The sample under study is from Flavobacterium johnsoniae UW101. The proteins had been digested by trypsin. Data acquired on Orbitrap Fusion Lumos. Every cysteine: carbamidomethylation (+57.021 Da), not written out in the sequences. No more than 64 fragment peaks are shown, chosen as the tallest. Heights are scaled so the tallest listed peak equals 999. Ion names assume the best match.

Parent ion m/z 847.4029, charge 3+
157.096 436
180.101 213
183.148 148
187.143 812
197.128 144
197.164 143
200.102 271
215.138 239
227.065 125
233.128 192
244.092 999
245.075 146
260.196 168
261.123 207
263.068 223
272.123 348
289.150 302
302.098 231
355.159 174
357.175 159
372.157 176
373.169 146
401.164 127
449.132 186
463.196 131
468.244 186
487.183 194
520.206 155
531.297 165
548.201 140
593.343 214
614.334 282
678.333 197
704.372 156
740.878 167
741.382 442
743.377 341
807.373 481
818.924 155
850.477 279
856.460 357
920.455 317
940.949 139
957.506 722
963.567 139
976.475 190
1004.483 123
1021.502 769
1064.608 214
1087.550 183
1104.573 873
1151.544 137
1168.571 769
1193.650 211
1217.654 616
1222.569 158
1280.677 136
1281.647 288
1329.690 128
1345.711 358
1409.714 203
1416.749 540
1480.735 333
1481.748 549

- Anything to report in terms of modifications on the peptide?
  Yes. The peptide carries the following: oxidation on M6 and oxidation on M18.

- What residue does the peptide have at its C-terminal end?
  Lysine, symbol K.

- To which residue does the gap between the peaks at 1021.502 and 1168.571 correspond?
  The observed gap, 147.069, agrees with the residue mass of phenylalanine (F), 147.068.

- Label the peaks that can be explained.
  531.297 y4 | 678.333 y5 +M[Oxidation] | 807.373 y6 +E | 920.455 y7 +L | 1021.502 y8 +T | 1168.571 y9 +F | 1281.647 y10 +L | 1409.714 y11 +Q | 1480.735 y12 +A | 740.878 y12++ | 818.924 y14++ +GV | 940.949 y16++ +DE | 157.096 b2 +GV | 272.123 b3 +D | 614.334 y5-CH4SO | 743.377 y6-CH4SO | 856.460 y7-CH4SO | 957.506 y8-CH4SO | 1004.483 y8-NH3 | 1104.573 y9-CH4SO | 1151.544 y9-NH3 | 1217.654 y10-CH4SO | 1345.711 y11-CH4SO | 1416.749 y12-CH4SO | 302.098 DEG internal | 357.175 DQL internal | 401.164 DEGV internal | 449.132 M[Oxidation]DEG internal | 1481.748 y12 M+1

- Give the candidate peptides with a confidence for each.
  - GVDQLM[Oxidation]DEGVAQLFTLEM[Oxidation]NNRK (confident)

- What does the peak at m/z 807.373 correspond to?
  m/z 807.373 corresponds to y6, i.e. the last 6 residues (EMNNRK), charge 1+.

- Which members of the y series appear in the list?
  y4, y5, y6, y7, y8, y9, y10, y11, y12, y14 and y16.